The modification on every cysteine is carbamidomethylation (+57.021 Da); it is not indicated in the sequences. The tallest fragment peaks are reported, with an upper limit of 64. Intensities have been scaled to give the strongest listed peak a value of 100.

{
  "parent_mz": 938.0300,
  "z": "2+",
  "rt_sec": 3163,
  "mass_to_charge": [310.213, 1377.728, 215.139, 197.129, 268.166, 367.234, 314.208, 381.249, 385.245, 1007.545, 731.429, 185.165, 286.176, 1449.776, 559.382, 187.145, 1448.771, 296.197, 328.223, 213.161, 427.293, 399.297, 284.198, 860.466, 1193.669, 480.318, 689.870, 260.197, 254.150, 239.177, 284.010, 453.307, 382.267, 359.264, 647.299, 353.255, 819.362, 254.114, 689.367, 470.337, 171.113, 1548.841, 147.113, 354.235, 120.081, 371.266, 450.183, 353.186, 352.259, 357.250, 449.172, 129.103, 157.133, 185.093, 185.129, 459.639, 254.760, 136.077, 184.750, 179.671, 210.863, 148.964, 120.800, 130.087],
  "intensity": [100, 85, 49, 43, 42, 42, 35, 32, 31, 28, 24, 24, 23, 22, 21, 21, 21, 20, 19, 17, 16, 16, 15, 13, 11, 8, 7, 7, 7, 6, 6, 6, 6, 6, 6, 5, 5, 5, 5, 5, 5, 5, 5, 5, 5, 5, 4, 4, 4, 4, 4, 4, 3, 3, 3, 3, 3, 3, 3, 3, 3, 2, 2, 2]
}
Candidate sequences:
#1 LTLVAPSSVFEGDSIVLK 0.99
PTMs: none; Molecular formula: C86H143N19O27; Cleavages seen: 11 of 17; Protein match: Fc receptor-like protein 2 (FCRL2, Q96LA5); Residues: 20-37
Marked peaks: F immonium 120.081, y1-H2O 129.103, y1-NH3 130.087, y1 147.113, internal VA 171.113, internal PS 185.093, internal LV-CO 185.165, a2 187.145, b2-H2O 197.129, internal LV 213.161, b2 215.139, y2 260.197, internal VAP 268.166, internal LVA 284.198, internal TLV-H2O 296.197, b3-H2O 310.213, internal TLV 314.208, b3 328.223, y3 359.264, internal LVAP 381.249, internal TLVA 385.245, a4 399.297, b4 427.293, b5-H2O 480.318, y5 559.382, y13(2+) 689.367, y13(2+) isotope 689.870, y7 731.429, y8 860.466, y9 1007.545, y13 1377.728, y14 1448.771, y14 isotope 1449.776

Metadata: The sample analysed here came from Homo sapiens. The fragments were produced by HCD.